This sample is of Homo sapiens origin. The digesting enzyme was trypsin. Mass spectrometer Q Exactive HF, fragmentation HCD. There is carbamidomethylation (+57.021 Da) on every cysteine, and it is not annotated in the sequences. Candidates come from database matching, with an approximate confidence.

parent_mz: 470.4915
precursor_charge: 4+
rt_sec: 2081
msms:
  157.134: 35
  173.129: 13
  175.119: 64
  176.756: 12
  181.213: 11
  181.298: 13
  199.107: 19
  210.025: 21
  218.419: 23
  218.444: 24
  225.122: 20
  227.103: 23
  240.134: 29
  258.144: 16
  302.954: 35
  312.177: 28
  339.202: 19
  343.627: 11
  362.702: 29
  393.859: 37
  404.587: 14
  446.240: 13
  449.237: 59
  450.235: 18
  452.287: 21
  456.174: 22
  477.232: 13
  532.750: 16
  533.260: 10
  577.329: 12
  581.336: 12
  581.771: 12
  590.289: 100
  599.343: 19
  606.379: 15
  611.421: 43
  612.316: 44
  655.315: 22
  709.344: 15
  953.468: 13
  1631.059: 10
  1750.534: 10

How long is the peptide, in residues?
15 amino acid residues.

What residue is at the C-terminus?
It is arginine (R).

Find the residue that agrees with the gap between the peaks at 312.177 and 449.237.
A gap of 137.060 fits histidine (H), residue mass 137.059.

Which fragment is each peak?
y1 (175.119) | y2 (312.177) | y3 (449.237) | y3++ (225.122) | y4 (577.329) | y5++ (362.702) | y7 (953.468) | y7++ (477.232) | y9++ (590.289) | y9+++ (393.859) | b2 (258.144) | b5 (599.343) | y8-H2O++ (532.750) | y9-NH3++ (581.771) | b2-H2O (240.134) | b3-H2O (339.202) | b4-H2O (452.287) | b5-H2O (581.336) | internal TP (199.107) | internal PE (227.103) | internal PEND (456.174)

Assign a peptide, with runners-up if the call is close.
EKVIETPENDFKHHR
How sure: 0.99

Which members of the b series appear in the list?
b2 and b5.

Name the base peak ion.
The signal at m/z 590.289 is annotated y9++: the last 9 residues (PENDFKHHR), charge 2+.

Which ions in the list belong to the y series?
y1, y2, y3, y4, y5, y7 and y9.